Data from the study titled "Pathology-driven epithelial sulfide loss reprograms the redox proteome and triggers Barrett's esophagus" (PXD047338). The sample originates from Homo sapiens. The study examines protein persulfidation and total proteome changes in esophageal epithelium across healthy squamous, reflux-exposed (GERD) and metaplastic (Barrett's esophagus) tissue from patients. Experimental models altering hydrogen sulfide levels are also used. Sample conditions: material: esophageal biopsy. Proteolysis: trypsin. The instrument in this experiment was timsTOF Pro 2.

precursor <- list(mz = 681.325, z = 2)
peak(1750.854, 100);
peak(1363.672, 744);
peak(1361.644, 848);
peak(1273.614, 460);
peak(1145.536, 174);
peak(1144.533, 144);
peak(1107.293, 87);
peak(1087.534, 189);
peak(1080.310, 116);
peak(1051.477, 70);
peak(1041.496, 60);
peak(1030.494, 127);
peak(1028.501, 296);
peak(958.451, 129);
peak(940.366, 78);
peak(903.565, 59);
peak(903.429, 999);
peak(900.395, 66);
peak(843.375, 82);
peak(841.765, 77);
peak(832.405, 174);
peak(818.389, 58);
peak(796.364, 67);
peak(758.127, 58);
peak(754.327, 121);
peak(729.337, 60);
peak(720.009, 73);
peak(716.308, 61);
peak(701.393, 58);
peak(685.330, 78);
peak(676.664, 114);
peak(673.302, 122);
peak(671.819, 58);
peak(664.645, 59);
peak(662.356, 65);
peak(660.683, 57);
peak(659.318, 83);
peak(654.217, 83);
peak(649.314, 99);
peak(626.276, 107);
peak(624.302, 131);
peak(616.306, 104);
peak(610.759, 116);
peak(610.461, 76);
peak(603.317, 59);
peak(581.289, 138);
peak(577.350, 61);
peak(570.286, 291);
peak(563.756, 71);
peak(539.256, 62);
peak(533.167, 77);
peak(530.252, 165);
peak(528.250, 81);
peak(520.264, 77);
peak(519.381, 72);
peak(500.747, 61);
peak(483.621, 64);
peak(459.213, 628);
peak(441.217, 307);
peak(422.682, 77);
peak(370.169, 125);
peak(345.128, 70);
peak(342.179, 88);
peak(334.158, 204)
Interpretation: FWKGPSEAPSGQA (0.99)
PTMs: none | Elemental formula: C62H88N16O19 | Calculated mass: 1360.6412 Da | Intensity explained: 47% | Backbone bonds with an ion: 8 of 12 | Precursor neutral mass: 1360.635 Da
Identified fragments: 334.158 is b2+ | 370.169 is internal-PSGQ | 441.217 is y5-H2O+ | 459.213 is y5+ | 500.747 is b9++ | 530.252 is y6+ | 563.756 is b11-H2O++ | 685.330 is b6-H2O+ | 832.405 is b7+ | 843.375 is y9+ | 900.395 is y10+ | 903.429 is b8+ | 1028.501 is y11+ | 1087.534 is b10+ | 1144.533 is b11+ | 1145.536 is b11+ isotope | 1361.644 is precursor+